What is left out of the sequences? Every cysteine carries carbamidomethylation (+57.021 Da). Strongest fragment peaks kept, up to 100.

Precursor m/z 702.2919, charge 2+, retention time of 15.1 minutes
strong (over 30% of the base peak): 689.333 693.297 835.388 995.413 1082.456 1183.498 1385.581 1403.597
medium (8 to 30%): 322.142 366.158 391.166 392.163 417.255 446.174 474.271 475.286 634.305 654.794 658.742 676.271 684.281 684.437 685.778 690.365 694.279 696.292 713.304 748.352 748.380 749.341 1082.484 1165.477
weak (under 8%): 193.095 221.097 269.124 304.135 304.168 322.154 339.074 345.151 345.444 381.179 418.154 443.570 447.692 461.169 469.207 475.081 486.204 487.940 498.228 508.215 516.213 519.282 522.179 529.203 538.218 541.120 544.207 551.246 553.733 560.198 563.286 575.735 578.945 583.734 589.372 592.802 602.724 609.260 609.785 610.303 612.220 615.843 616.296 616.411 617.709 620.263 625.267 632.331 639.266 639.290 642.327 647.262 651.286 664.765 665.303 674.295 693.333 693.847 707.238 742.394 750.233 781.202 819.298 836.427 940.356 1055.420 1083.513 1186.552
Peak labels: 193.095 [a(2)], 221.097 [b(2)], 304.135 [b(3)-H2O], 304.168 [y(2)], 322.142 [b(3)], 366.158 [y(6)-NH3++], 391.166 [b(4)-H2O], 417.255 [y(3)], 474.271 [y(4)], 583.734 [y(10)-NH3++], 616.296 [y(5)-H2O], 634.305 [y(5)], 664.765 [y(11)-H2O++], 693.297 [precursor-H2O++], 748.352 [y(6)], 835.388 [y(7)], 995.413 [y(8)], 1082.456 [y(9)], 1165.477 [y(10)-H2O], 1183.498 [y(10)]
Candidates: {"GYTSCSNCGIER": "firm"}
Molecular formula: C54H86N18O22S2 | Precursor mass error: +6.2 ppm | Backbone bonds with an ion: 9 of 11 | Order not fixed by the main ion series: G1-Y2, E11-R12

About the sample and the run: The sample was taken from Arabidopsis thaliana. Sample details: material: seedlings; time: 10 days; extract: anti-GFP immunoprecipitation. Digested with trypsin. The peptide ions were fragmented by CID; the mass spectrometer was timsTOF Pro.